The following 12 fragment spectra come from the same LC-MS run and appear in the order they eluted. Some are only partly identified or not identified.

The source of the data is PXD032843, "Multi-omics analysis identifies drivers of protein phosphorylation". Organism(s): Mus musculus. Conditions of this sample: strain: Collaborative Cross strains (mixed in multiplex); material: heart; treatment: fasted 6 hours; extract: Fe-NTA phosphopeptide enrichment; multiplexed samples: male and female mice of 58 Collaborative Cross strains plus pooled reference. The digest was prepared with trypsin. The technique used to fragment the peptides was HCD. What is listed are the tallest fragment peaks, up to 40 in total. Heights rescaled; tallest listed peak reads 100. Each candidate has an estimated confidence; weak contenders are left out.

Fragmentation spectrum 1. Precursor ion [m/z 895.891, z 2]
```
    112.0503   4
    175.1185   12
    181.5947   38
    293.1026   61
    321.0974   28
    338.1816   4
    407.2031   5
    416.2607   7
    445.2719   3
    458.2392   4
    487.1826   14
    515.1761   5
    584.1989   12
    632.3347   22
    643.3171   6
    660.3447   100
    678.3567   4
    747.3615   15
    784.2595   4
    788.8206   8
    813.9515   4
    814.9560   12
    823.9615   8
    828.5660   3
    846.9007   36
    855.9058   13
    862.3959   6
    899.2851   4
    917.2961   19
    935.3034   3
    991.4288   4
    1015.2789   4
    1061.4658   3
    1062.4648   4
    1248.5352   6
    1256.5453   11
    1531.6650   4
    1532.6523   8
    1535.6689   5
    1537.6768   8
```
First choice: [TMTpro]-AS[Phospho]GAEEDDSELQR
Reliability: 0.99
Other candidates: none
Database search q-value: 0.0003
Peak annotations: 175.1185 y1 +R | 416.2607 y3 +LQ | 632.3347 y5 +SE | 747.3615 y6 +D | 862.3959 y7 +D | 991.4288 y8 +E | 1248.5352 y11 +GAE | 445.2719 b2-H3PO4 | 1061.4658 b8-H3PO4 | 846.9007 p-H3PO4(2+) | 1062.4648 b8-H3PO4 13C

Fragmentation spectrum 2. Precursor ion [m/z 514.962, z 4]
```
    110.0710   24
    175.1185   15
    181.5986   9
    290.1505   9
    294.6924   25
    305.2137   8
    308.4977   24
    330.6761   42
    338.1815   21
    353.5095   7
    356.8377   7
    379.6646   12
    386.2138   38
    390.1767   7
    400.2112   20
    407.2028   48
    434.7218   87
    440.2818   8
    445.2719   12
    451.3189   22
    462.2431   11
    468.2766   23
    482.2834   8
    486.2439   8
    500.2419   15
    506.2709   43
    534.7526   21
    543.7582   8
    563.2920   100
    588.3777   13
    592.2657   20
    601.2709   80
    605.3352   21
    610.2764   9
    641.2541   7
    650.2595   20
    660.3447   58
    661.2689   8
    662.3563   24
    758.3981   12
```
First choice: [TMTpro]-YHGHS[Phospho]MSDPGVS[Phospho]YR
Reliability: 0.98
Other candidates: none
Peak annotations: 175.1185 y1 +R | 338.1815 y2 +Y | 661.2689 y5 +GVS[Phospho] | 379.6646 y6(2+) +P | 468.2766 b1 +[TMTpro]-Y | 605.3352 b2 +H | 662.3563 b3 +G | 400.2112 b4(2+) +H | 650.2595 b8(2+) | 407.2028 y3-H3PO4 | 506.2709 y4-H3PO4 | 563.2920 y5-H3PO4 | 660.3447 y6-H3PO4 | 330.6761 y6-H3PO4(2+) | 434.7218 b5-H3PO4(2+) | 500.2419 b6-H3PO4(2+) | 543.7582 b7-H3PO4(2+) | 601.2709 b8-H3PO4(2+) | 641.2541 b8-H2O(2+) | 440.2818 a1 | 110.0710 Imm-H | 305.2137 tag ion

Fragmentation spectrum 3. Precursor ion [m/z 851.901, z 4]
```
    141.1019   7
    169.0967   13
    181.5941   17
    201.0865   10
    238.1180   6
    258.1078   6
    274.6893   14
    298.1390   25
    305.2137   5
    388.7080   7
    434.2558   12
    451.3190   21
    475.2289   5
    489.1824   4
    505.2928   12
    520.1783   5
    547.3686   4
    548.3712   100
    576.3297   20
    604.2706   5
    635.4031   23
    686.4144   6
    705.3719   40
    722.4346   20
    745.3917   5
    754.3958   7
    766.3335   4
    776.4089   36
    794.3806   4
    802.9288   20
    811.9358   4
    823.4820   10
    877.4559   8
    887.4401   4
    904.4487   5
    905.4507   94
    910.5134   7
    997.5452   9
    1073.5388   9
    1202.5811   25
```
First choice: [TMTpro]-EAAEAEPAEPSS[Phospho]PAAEAEGASASSTSSPK[TMTpro]
Reliability: 0.70
Other candidates: [TMTpro]-EAAEAEPAEPS[Phospho]SPAAEAEGASASSTSSPK[TMTpro], 0.15; [TMTpro]-EAAEAEPAEPSSPAAEAEGAS[Phospho]ASSTSSPK[TMTpro], 0.15
The peaks do not settle the modification site.
Peak annotations for the leading candidate: 451.3190 y1 +K[TMTpro] | 548.3712 y2 +P | 274.6893 y2(2+) | 635.4031 y3 +S | 722.4346 y4 +S | 823.4820 y5 +T | 910.5134 y6 +S | 997.5452 y7 +S | 434.2558 b1 +[TMTpro]-E | 505.2928 b2 +A | 576.3297 b3 +A | 705.3719 b4 +E | 776.4089 b5 +A | 905.4507 b6 +E | 1073.5388 b8 +PA | 1202.5811 b9 +E | 887.4401 b6-H2O | 877.4559 a6 | 141.1019 int(PA-CO) | 169.0967 int(PA) | 201.0865 int(AE) | 258.1078 int(AEG) | 298.1390 int(AEP) | 520.1783 int(PSS[Phospho]PA) | 305.2137 tag ion

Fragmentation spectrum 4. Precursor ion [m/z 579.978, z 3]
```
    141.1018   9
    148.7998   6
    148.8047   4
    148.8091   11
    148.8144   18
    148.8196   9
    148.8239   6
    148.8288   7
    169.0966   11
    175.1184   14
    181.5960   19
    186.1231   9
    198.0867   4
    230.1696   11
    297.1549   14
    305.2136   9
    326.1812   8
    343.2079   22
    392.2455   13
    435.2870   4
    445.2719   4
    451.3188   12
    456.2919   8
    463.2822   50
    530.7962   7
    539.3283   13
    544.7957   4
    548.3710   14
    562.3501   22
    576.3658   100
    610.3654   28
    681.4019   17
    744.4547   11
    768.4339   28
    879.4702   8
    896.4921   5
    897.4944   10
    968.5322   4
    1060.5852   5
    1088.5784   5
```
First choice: [TMTpro]-SALPAQSAAT[Phospho]LPAR
Reliability: 0.99
Other candidates: none
Peak annotations: 175.1184 y1 +R | 343.2079 y3 +PA | 456.2919 y4 +L | 392.2455 b1 +[TMTpro]-S | 463.2822 b2 +A | 576.3658 b3 +L | 744.4547 b5 +PA | 326.1812 y3-NH3 | 539.3283 y5-H3PO4 | 610.3654 y6-H3PO4 | 681.4019 y7-H3PO4 | 768.4339 y8-H3PO4 | 896.4921 y9-H3PO4 | 445.2719 b2-H2O | 435.2870 a2 | 548.3710 a3 | 141.1018 int(PA-CO) | 169.0966 int(PA) | 297.1549 int(PAQ) | 305.2136 tag ion

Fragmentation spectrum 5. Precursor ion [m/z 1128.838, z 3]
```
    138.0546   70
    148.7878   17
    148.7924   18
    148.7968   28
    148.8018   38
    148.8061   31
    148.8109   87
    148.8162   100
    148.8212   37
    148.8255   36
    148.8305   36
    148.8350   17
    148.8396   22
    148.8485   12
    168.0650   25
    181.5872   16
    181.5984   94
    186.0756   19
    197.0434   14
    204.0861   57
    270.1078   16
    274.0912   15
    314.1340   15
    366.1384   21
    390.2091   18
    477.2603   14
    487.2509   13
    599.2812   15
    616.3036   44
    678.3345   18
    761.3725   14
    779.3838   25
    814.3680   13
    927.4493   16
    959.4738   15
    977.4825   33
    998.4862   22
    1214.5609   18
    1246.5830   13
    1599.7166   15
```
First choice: [TMTpro]-GDGGSTPTPGDSLQNPDTASEALS[Phospho]EPESQR
Reliability: 0.90
Other candidates: none
Peak annotations: 390.2091 y3 +SQR | 616.3036 y5 +PE | 477.2603 b2 +[TMTpro]-GD | 678.3345 b5 +GGS | 779.3838 b6 +T | 977.4825 b8 +PT | 1246.5830 b11 +PGD | 599.2812 y5-NH3 | 814.3680 y7-H3PO4 | 927.4493 y8-H3PO4 | 998.4862 y9-H3PO4 | 1214.5609 y11-H3PO4 | 761.3725 b6-H2O | 959.4738 b8-H2O | 270.1078 int(PGD) | 314.1340 int(PDT)

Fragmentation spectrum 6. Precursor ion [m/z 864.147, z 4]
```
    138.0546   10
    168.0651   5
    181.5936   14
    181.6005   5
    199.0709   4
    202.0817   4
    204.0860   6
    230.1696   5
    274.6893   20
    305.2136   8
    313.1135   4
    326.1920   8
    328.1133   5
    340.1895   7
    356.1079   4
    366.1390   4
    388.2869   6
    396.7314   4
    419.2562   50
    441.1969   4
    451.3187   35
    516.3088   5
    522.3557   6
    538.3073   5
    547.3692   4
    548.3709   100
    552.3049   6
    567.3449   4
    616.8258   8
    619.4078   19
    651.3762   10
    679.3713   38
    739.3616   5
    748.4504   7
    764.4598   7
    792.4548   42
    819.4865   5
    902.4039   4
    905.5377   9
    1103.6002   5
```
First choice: [TMTpro]-NPYLLS[Phospho]EEEDGDGDASIENSDAEAPK[TMTpro]
Reliability: 0.90
Other candidates: none
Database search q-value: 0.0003
Peak annotations: 451.3187 y1 +K[TMTpro] | 548.3709 y2 +P | 274.6893 y2(2+) | 619.4078 y3 +A | 748.4504 y4 +E | 819.4865 y5 +A | 419.2562 b1 +[TMTpro]-N | 516.3088 b2 +P | 679.3713 b3 +Y | 792.4548 b4 +L | 905.5377 b5 +L | 1103.6002 b7-H3PO4 | 651.3762 a3 | 764.4598 a4 | 202.0817 int(NS) | 305.2136 tag ion

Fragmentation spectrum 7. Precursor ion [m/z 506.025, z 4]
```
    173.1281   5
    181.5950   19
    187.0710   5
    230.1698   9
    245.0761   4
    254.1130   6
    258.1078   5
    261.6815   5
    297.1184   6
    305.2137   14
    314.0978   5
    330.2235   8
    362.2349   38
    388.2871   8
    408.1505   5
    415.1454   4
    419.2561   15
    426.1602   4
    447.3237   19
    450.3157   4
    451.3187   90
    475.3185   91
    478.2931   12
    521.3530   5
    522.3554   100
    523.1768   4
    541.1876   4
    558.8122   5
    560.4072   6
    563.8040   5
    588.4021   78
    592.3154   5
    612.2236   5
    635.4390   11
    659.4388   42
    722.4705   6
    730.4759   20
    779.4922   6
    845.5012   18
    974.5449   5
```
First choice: [TMTpro]-GILAADES[Phospho]TGSIAK[TMTpro]
Reliability: 0.70
Other candidates: [TMTpro]-GILAADEST[Phospho]GSIAK[TMTpro], 0.25
The peaks do not settle the modification site.
Peak annotations for the leading candidate: 451.3187 y1 +K[TMTpro] | 522.3554 y2 +A | 261.6815 y2(2+) | 635.4390 y3 +I | 722.4705 y4 +S | 779.4922 y5 +G | 362.2349 b1 +[TMTpro]-G | 475.3185 b2 +I | 588.4021 b3 +L | 659.4388 b4 +A | 730.4759 b5 +A | 845.5012 b6 +D | 974.5449 b7 +E | 447.3237 a2 | 560.4072 a3 | 187.0710 int(AD) | 245.0761 int(DE) | 258.1078 int(AAD) | 305.2137 tag ion

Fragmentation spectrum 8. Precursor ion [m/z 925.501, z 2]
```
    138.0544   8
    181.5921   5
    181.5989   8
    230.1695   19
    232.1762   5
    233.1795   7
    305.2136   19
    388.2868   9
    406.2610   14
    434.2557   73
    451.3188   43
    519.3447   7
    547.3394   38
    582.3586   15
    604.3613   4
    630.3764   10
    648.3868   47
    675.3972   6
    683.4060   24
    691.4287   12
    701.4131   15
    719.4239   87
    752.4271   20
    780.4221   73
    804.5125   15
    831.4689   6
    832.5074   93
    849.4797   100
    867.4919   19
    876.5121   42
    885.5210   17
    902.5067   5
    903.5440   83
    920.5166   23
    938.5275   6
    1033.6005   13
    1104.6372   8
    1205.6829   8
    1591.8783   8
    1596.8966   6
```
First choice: [TMTpro]-EITALAPS[Phospho]TMK[TMTpro]
Reliability: 0.99
Other candidates: none
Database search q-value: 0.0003
Peak annotations: 451.3188 y1 +K[TMTpro] | 582.3586 y2 +M | 683.4060 y3 +T | 434.2557 b1 +[TMTpro]-E | 547.3394 b2 +I | 648.3868 b3 +T | 719.4239 b4 +A | 832.5074 b5 +L | 903.5440 b6 +A | 752.4271 y4-H3PO4 | 849.4797 y5-H3PO4 | 920.5166 y6-H3PO4 | 1033.6005 y7-H3PO4 | 1104.6372 y8-H3PO4 | 1205.6829 y9-H3PO4 | 630.3764 b3-H2O | 701.4131 b4-H2O | 406.2610 a1 | 519.3447 a2 | 691.4287 a4 | 804.5125 a5 | 876.5121 p-H3PO4(2+) | 305.2136 tag ion

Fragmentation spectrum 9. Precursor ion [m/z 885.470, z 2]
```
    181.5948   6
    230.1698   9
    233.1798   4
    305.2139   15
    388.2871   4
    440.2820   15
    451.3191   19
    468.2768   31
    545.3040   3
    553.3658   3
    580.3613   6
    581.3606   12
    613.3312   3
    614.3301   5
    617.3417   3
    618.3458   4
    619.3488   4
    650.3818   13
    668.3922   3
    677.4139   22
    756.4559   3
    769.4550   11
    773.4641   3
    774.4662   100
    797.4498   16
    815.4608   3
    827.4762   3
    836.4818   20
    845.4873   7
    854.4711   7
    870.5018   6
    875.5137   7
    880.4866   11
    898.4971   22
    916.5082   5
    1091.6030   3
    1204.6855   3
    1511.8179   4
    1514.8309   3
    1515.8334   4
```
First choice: [TMTpro]-YLSFT[Phospho]PPEK[TMTpro]
Reliability: 0.75
Other candidates: [TMTpro]-YLS[Phospho]FTPPEK[TMTpro], 0.25
The peaks do not settle the modification site.
Peak annotations for the leading candidate: 451.3191 y1 +K[TMTpro] | 580.3613 y2 +E | 677.4139 y3 +P | 774.4662 y4 +P | 468.2768 b1 +[TMTpro]-Y | 581.3606 b2 +L | 668.3922 b3 +S | 815.4608 b4 +F | 756.4559 y4-H2O | 1091.6030 y7-H3PO4 | 1204.6855 y8-H3PO4 | 650.3818 b3-H2O | 797.4498 b4-H2O | 898.4971 b5-H3PO4 | 440.2820 a1 | 553.3658 a2 | 836.4818 p-H3PO4(2+) | 305.2139 tag ion

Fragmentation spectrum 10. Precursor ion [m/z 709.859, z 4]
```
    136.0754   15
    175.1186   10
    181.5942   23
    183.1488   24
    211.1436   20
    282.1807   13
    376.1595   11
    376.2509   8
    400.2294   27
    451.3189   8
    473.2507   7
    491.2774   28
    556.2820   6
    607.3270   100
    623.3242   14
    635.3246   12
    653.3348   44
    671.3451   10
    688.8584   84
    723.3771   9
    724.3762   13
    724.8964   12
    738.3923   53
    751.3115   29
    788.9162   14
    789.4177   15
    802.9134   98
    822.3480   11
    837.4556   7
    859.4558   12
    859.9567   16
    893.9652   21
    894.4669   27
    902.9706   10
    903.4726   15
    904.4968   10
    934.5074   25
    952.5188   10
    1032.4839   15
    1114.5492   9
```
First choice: [TMTpro]-ADGPRPSLDYVELSPLAPSS[Phospho]PQR
Reliability: 0.85
Other candidates: [TMTpro]-ADGPRPSLDYVELSPLAPS[Phospho]SPQR, 0.10
The peaks do not settle the modification site.
Peak annotations for the leading candidate: 175.1186 y1 +R | 400.2294 y3 +PQ | 751.3115 y6 +PSS[Phospho] | 376.1595 y6(2+) | 822.3480 y7 +A | 1032.4839 y9 +PL | 376.2509 b1 +[TMTpro]-A | 491.2774 b2 +D | 607.3270 b9(2+) | 688.8584 b10(2+) +Y | 738.3923 b11(2+) +V | 802.9134 b12(2+) +E | 859.4558 b13(2+) +L | 902.9706 b14(2+) +S | 556.2820 y5-H3PO4 | 653.3348 y6-H3PO4 | 724.3762 y7-H3PO4 | 837.4556 y8-H3PO4 | 934.5074 y9-H3PO4 | 893.9652 b14-H2O(2+) | 183.1488 int(PL-CO) | 211.1436 int(PL) | 282.1807 int(PLA) | 136.0754 Imm-Y | 859.9567 b13(2+) 13C | 894.4669 b14-H2O(2+) 13C | 903.4726 b14(2+) 13C

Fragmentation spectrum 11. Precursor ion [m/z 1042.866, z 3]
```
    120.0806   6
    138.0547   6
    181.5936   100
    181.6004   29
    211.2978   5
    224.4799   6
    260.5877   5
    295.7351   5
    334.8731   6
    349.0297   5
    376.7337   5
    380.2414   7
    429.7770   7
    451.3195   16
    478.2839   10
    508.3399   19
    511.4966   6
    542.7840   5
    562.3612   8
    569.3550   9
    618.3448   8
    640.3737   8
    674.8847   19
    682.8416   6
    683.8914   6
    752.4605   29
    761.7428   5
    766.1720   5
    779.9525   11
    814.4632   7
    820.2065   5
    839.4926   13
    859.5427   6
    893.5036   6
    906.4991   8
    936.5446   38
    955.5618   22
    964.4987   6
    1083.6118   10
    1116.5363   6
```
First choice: [TMTpro]-TRPGAVS[Phospho]PLNSPLS[Phospho]TTFPSPFGK[TMTpro]
Reliability: 0.45
Other candidates: [TMTpro]-TRPGAVS[Phospho]PLNSPLST[Phospho]TFPSPFGK[TMTpro], 0.15; [TMTpro]-TRPGAVS[Phospho]PLNSPLSTT[Phospho]FPSPFGK[TMTpro], 0.15; [TMTpro]-TRPGAVS[Phospho]PLNS[Phospho]PLSTTFPSPFGK[TMTpro], 0.10
The peaks do not settle the modification site.
Peak annotations for the leading candidate: 451.3195 y1 +K[TMTpro] | 508.3399 y2 +G | 752.4605 y4 +PF | 376.7337 y4(2+) | 839.4926 y5 +S | 936.5446 y6 +P | 1083.6118 y7 +F | 562.3612 b2 +[TMTpro]-TR | 955.5618 b7-H3PO4 | 478.2839 b7-H3PO4(2+) | 640.3737 b10-H3PO4(2+) | 683.8914 b11-H3PO4(2+) | 120.0806 Imm-F

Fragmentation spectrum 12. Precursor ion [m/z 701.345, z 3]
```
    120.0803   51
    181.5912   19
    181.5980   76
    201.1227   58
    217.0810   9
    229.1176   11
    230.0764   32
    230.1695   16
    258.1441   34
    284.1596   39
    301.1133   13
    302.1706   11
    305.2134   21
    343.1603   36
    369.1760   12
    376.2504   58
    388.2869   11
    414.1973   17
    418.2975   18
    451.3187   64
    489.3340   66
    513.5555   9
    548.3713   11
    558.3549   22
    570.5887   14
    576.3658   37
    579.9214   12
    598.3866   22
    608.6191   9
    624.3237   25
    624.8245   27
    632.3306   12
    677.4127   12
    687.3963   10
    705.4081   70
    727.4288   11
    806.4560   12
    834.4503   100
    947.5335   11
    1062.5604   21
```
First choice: [TMTpro]-AISEELDNALNDITS[Phospho]L
Reliability: 0.90
Other candidates: [TMTpro]-AISEELDNALNDIT[Phospho]SL, 0.10
The peaks do not settle the modification site.
Peak annotations for the leading candidate: 376.2504 b1 +[TMTpro]-A | 489.3340 b2 +I | 576.3658 b3 +S | 705.4081 b4 +E | 834.4503 b5 +E | 947.5335 b6 +L | 1062.5604 b7 +D | 201.1227 y2-H3PO4 | 302.1706 y3-H3PO4 | 558.3549 b3-H2O | 687.3963 b4-H2O | 548.3713 a3 | 677.4127 a4 | 806.4560 a5 | 217.0810 int(SE) | 229.1176 int(LD) | 230.0764 int(DN) | 301.1133 int(DNA) | 343.1603 int(LDN) | 414.1973 int(LDNA) | 305.2134 tag ion